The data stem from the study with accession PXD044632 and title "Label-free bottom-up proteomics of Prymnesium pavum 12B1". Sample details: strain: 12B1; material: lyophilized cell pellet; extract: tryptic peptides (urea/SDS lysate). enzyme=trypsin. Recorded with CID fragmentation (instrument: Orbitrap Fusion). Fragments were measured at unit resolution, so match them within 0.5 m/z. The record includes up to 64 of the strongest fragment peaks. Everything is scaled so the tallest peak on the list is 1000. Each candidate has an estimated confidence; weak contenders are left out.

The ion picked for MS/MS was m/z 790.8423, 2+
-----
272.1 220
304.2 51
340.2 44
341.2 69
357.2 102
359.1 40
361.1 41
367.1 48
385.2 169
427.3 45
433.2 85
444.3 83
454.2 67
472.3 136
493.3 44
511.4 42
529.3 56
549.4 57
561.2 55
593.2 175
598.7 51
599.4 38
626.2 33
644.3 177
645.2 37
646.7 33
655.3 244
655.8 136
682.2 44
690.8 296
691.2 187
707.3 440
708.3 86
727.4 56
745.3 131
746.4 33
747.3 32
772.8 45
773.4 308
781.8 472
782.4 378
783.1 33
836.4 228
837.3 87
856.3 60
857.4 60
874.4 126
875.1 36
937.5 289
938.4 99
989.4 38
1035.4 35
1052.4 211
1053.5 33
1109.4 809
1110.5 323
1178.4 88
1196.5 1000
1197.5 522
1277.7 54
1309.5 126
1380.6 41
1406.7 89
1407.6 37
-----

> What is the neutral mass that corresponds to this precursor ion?
Applying (m/z − 1.00728) × 2 yields 1579.670 Da.

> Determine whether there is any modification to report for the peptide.
Yes, the peptide carries carbamidomethylation on C11.

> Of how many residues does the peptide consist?
Peptide length = 14 residues.

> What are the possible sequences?
SLALSGDTENC(cam)EER (99%)

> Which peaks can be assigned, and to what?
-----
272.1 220 b3
304.2 51 y2
340.2 44 none
341.2 69 none
357.2 102 a4
359.1 40 none
361.1 41 none
367.1 48 b4-H2O
385.2 169 b4
427.3 45 none
433.2 85 y3
444.3 83 a5
454.2 67 b5-H2O
472.3 136 b5
493.3 44 none
511.4 42 b6-H2O
529.3 56 b6
549.4 57 none
561.2 55 none
593.2 175 y4
598.7 51 y10 2+
599.4 38 none
626.2 33 none
644.3 177 b7
645.2 37 b7 isotope
646.7 33 none
655.3 244 y11 2+
655.8 136 none
682.2 44 none
690.8 296 y12 2+
691.2 187 none
707.3 440 y5
708.3 86 y5 isotope
727.4 56 b8-H2O
745.3 131 b8
746.4 33 b8 isotope
747.3 32 none
772.8 45 none
773.4 308 none
781.8 472 precursor-H2O 2+
782.4 378 none
783.1 33 none
836.4 228 y6
837.3 87 y6 isotope
856.3 60 b9-H2O
857.4 60 b9-NH3
874.4 126 b9
875.1 36 none
937.5 289 y7
938.4 99 y7 isotope
989.4 38 none
1035.4 35 y8-NH3
1052.4 211 y8
1053.5 33 y8 isotope
1109.4 809 y9
1110.5 323 y9 isotope
1178.4 88 y10-H2O
1196.5 1000 y10
1197.5 522 y10 isotope
1277.7 54 none
1309.5 126 y11
1380.6 41 y12
1406.7 89 b13
1407.6 37 b13 isotope
-----

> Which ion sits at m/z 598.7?
The peak at m/z 598.7 is assigned to y10 2+, which represents the last 10 residues (SGDTENCEER), charge 2+.